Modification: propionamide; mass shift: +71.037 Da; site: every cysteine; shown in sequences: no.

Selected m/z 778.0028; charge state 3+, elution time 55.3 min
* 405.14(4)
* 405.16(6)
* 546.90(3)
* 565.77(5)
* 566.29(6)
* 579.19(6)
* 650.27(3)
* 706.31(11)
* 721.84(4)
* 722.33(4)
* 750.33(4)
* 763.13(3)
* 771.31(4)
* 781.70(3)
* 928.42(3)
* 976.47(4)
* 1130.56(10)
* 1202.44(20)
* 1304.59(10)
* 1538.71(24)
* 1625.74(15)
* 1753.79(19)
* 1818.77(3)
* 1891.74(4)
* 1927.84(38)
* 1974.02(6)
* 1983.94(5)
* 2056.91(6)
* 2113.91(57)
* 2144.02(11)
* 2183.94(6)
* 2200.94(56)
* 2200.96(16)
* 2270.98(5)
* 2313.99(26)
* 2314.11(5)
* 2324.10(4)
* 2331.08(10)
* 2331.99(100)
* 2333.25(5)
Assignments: 976.47 y(8) | 1130.56 y(10) | 565.77 y(10)²⁺ | 1304.59 y(11) | 1538.71 y(13) | 1625.74 y(14) | 1753.79 y(15) | 1927.84 y(16) | 2056.91 y(17) | 2113.91 y(18) | 2200.94 y(19) | 405.14 b(4) | 579.19 b(5) | 1202.44 b(10) | 1891.74 b(17) | 2183.94 y(19)-NH3 | 2331.99 precursor
Top hit: MSGECQSPHCPGTSAEFFFK
Certainty: almost certain, 99%
Alternative assignments: none in contention
Modifications: only the fixed ones
Molecular formula: C101H146N26O32S3
Theoretical neutral mass: 2330.9759 Da
Share of listed intensity explained: 72%
Cleavages seen: 11 of 19
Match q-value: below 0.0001
Protein: E3 ubiquitin-protein ligase parkin (PRKN, O60260)
Location: 192-211
Protein's organism: Homo sapiens
Observed mass: 2330.987 Da

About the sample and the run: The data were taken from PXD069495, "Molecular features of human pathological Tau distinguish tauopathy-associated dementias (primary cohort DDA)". Taxon: Homo sapiens. Conditions of this sample: material: cerebral cortex; clinical group: chronic traumatic encephalopathy; extract: sarkosyl-insoluble fraction. The peptides come from proteins digested with trypsin. MS instrument: timsTOF Pro.